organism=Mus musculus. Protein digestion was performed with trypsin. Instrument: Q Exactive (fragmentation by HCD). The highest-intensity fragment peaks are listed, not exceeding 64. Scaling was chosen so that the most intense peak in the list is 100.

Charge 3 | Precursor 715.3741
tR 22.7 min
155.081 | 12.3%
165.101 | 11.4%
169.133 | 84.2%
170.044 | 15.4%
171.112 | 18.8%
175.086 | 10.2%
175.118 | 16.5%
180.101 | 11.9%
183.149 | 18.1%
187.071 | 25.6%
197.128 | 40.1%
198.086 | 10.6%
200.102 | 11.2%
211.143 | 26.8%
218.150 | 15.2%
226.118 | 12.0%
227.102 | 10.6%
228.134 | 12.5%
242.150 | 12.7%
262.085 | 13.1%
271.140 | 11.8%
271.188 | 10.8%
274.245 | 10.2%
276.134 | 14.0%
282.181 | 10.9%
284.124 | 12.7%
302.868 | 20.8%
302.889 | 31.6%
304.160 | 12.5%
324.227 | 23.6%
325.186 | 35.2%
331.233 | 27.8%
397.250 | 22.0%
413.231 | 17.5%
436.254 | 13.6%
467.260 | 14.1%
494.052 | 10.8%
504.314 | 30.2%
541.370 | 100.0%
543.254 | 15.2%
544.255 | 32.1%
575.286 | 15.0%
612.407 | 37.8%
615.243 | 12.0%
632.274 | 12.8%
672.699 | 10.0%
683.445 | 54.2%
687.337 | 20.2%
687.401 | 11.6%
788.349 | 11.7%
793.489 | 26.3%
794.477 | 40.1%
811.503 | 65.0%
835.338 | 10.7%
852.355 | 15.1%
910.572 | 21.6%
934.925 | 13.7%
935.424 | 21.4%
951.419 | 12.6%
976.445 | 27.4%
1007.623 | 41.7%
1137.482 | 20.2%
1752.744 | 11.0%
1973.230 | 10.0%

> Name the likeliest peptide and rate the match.
VAAENM[Oxidation]YGVGEPVQAAPIIAK, near certain, 99%

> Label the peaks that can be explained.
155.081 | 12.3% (none)
165.101 | 11.4% (none)
169.133 | 84.2% (int PV-CO)
170.044 | 15.4% (none)
171.112 | 18.8% (b2)
175.086 | 10.2% (none)
175.118 | 16.5% (none)
180.101 | 11.9% (none)
183.149 | 18.1% (int PI-CO)
187.071 | 25.6% (int GE)
197.128 | 40.1% (int PV)
198.086 | 10.6% (none)
200.102 | 11.2% (int QA)
211.143 | 26.8% (int PI)
218.150 | 15.2% (y2)
226.118 | 12.0% (none)
227.102 | 10.6% (int EP)
228.134 | 12.5% (int VQ)
242.150 | 12.7% (b3)
262.085 | 13.1% (int NM[Oxidation])
271.140 | 11.8% (int QAA)
271.188 | 10.8% (y5^2+)
274.245 | 10.2% (none)
276.134 | 14.0% (none)
282.181 | 10.9% (int API)
284.124 | 12.7% (int GEP)
302.868 | 20.8% (none)
302.889 | 31.6% (none)
304.160 | 12.5% (none)
324.227 | 23.6% (int PII)
325.186 | 35.2% (int PVQ)
331.233 | 27.8% (y3)
397.250 | 22.0% (none)
413.231 | 17.5% (none)
436.254 | 13.6% (none)
467.260 | 14.1% (int PVQAA)
494.052 | 10.8% (none)
504.314 | 30.2% (y10^2+)
541.370 | 100.0% (y5)
543.254 | 15.2% (none)
544.255 | 32.1% (none)
575.286 | 15.0% (none)
612.407 | 37.8% (y6)
615.243 | 12.0% (b6-NH3)
632.274 | 12.8% (b6)
672.699 | 10.0% (none)
683.445 | 54.2% (y7)
687.337 | 20.2% (none)
687.401 | 11.6% (none)
788.349 | 11.7% (none)
793.489 | 26.3% (none)
794.477 | 40.1% (y8-NH3)
811.503 | 65.0% (y8)
835.338 | 10.7% (none)
852.355 | 15.1% (b8)
910.572 | 21.6% (y9)
934.925 | 13.7% (none)
935.424 | 21.4% (none)
951.419 | 12.6% (b9)
976.445 | 27.4% (none)
1007.623 | 41.7% (y10)
1137.482 | 20.2% (b11)
1752.744 | 11.0% (none)
1973.230 | 10.0% (none)

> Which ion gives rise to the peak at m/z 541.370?
The ion at m/z 541.370 is y5, corresponding to the last 5 residues (PIIAK), charge 1+.

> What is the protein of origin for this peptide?
Titin (Ttn, A2ASS6), residues 15646 to 15666.

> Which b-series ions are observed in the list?
b2, b3, b6, b8, b9 and b11.